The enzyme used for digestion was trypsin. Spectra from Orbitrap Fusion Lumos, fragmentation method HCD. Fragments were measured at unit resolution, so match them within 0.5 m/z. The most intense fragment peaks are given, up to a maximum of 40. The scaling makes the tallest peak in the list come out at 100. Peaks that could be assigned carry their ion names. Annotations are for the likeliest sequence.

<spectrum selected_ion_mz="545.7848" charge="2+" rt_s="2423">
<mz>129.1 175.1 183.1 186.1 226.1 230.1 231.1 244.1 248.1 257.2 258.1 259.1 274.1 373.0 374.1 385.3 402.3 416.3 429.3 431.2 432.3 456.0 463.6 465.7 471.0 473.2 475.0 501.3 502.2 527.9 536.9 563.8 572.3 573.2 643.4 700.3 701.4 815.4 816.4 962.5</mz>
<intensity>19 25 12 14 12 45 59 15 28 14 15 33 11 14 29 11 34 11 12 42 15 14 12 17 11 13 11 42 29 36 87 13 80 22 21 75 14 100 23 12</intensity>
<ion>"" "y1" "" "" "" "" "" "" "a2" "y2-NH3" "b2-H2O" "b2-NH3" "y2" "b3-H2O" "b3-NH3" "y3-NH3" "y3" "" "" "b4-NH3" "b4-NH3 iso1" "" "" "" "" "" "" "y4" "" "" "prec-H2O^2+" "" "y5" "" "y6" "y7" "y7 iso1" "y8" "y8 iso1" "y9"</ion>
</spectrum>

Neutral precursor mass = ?
M = (m/z − 1.00728) × 2 = 1089.555 Da.

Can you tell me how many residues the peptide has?
The peptide has 10 residues.

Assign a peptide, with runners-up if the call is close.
{"QFDGAAVQVR": "confident, 99%"}